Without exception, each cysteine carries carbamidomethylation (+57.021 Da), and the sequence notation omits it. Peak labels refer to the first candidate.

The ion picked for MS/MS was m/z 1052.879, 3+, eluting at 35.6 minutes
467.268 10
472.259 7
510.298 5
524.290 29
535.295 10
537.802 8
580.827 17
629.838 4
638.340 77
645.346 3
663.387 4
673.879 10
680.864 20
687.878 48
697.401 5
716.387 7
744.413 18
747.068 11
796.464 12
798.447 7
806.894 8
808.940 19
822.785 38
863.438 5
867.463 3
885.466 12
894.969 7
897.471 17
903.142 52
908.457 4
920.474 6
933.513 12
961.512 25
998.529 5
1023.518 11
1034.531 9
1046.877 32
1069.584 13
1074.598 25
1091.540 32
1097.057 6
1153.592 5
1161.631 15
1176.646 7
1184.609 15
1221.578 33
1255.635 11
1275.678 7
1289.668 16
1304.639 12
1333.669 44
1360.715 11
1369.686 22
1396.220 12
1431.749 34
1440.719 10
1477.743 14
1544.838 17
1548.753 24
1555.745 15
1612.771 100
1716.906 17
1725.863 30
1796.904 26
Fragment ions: 885.466 is y8+ | 998.529 is y9+ +I | 1069.584 is y10+ +A | 535.295 is y10++ | 1184.609 is y11+ +D | 1255.635 is y12+ +A | 1369.686 is y13+ +N | 1440.719 is y14+ +A | 1555.745 is y15+ +D | 1612.771 is y16+ +G | 806.894 is y16++ | 1725.863 is y17+ +L | 863.438 is y17++ | 1796.904 is y18+ +A | 697.401 is b6+ | 798.447 is b7+ +T | 961.512 is b8+ +Y | 1074.598 is b9+ +L | 537.802 is b9++ | 1161.631 is b10+ +S | 1289.668 is b11+ +Q | 645.346 is b11++ | 1360.715 is b12+ +A | 680.864 is b12++ | 1431.749 is b13+ +A | 716.387 is b13++ | 1544.838 is b14+ +L | 1716.906 is b16+ +GD | 867.463 is y8-H2O+ | 472.259 is b8-H2O++ | 933.513 is a8+ | 1046.877 is precursor-H2O+++
Peptide call: RVQLAETYLSQAALGDANADAIGRGTFYGK
Estimated confidence: 99%
Modified residues: none
Intensity explained: 48%
Cleavages seen: 17 of 29
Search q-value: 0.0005

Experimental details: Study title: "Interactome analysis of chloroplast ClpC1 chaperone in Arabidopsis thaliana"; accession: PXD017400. The sample was prepared from Arabidopsis thaliana. Sample conditions: material: rosette leaf, StrepTactin affinity eluate. The sample was digested using trypsin. Instrument = Q Exactive.